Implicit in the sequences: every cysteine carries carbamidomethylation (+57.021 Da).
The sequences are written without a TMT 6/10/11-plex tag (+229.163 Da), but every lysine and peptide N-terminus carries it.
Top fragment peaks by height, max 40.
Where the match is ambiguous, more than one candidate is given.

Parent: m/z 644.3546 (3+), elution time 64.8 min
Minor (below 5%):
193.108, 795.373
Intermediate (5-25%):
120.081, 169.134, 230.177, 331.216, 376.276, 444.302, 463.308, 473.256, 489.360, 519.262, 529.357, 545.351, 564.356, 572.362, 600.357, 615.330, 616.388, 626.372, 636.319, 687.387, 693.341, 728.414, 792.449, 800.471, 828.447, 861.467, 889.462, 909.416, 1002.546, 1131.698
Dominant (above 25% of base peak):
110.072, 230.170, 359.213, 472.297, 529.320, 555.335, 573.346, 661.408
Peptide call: NEYGPVLHMPTSK (98%)
Modified residues: only the fixed ones
Elemental formula: C81[13C]8H141N19[15N]2O24S
Monoisotopic mass: 1930.0388 Da
Cleavages seen: 10 of 12
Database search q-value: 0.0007
Species: Homo sapiens
Residues whose order the peaks leave open: N1-E2, P5-V6
Marked peaks: immonium H (110.072) | intact tag (230.170) | y1 (376.276) | y2 (463.308) | b2 (473.256) | y3 (564.356) | b3 (636.319) | y4 (661.408) | b4 (693.341) | y5 (792.449) | a6 (861.467) | b6 (889.462) | b7 (1002.546)

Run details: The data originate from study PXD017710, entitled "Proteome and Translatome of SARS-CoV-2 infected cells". The sample was taken from Homo sapiens. Sample conditions: run type: fraction series; material: cells; fraction: 5. The protein sample was treated with trypsin for digestion. MS2 spectra: HCD, acquired on Q Exactive HF.